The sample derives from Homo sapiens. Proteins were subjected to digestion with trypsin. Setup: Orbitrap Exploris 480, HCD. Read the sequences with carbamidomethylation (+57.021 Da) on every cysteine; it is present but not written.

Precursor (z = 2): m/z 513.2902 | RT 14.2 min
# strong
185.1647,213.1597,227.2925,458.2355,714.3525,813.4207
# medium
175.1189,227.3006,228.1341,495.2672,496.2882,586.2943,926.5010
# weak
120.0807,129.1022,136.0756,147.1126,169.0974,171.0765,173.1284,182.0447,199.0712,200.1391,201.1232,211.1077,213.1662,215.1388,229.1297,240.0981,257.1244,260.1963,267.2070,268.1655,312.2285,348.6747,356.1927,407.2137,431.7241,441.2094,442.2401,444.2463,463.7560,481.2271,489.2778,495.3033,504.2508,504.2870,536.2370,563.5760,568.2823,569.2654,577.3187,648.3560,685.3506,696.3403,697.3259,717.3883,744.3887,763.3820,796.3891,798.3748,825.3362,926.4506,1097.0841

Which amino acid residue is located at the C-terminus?
Arginine, symbol R.

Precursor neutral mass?
1024.566 Da; that is (m/z − 1.00728) times 2.

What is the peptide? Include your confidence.
VIVQQPGER
Assignment confidence: firm, 99%
Alternative assignments: none

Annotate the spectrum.
813.4207  y7
185.1647  a2
213.1597  b2
714.3525  y6
458.2355  y4
586.2943  y5
228.1341  internal VQ
175.1189  y1
926.5010  y8
356.1927  internal VQQ
441.2094  y4-NH3
697.3259  y6-NH3
312.2285  b3
407.2137  y7++
568.2823  y5-H2O
348.6747  y6-H2O++
796.3891  y7-NH3
229.1297  internal QQ-CO
569.2654  y5-NH3
696.3403  y6-H2O
257.1244  internal QQ
200.1391  internal VQ-CO
463.7560  y8++
504.2870  parent-H2O++

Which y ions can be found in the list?
y1, y4, y5, y6, y7 and y8.